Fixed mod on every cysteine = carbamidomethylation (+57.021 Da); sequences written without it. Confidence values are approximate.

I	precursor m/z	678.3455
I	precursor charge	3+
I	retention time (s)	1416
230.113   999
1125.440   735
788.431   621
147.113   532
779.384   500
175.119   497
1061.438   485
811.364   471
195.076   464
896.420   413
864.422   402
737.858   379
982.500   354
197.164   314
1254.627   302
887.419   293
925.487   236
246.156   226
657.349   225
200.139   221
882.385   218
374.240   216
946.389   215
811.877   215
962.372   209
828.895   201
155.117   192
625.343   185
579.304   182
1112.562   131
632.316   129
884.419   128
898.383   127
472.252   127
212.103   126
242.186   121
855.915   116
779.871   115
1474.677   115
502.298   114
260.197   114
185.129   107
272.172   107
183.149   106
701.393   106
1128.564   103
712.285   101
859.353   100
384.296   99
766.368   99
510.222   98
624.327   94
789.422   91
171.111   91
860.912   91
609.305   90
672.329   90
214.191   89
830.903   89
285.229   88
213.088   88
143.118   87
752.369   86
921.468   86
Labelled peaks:
| m/z | ion |
|---|---|
| 147.113 | y1 |
| 260.197 | y2 |
| 374.240 | y3 |
| 502.298 | y4 |
| 701.393 | y6 |
| 788.431 | y7 |
| 925.487 | y8 |
| 982.500 | y9 |
| 1254.627 | y12 |
| 737.858 | y14²⁺ |
| 811.364 | y15²⁺ |
| 860.912 | y16²⁺ |
| 896.420 | y17²⁺ |
| 242.186 | b2 |
| 766.368 | b15²⁺ |
| 887.419 | b17²⁺ |
| 864.422 | y17-CH4SO²⁺ |
| 214.191 | a2 |
| 285.229 | a3 |
Peptide call: KIAVM(ox)GYGSQGHSQAQNLK
Estimated probability: 0.99
Theoretical neutral mass: 2032.0160 Da | Precursor error: -0.7 ppm | Matched intensity: 36% | Backbone bonds with an ion: 13 of 18 | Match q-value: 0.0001 | Measured neutral mass: 2032.015 Da | Residues the ladder does not order: K1-I2, G6-Y7, G8-Q10, Q14-A15

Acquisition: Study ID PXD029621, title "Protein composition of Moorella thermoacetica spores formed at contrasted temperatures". The sample was prepared from Moorella thermoacetica ATCC 39073. Sample conditions: strain: ATCC 39073; material: spores; treatment: sporulation at 55 °C; medium: meat liver agar; extract: total spore protein extract. Proteolysis was carried out with trypsin. Run on Exactive Plus, fragmented with HCD.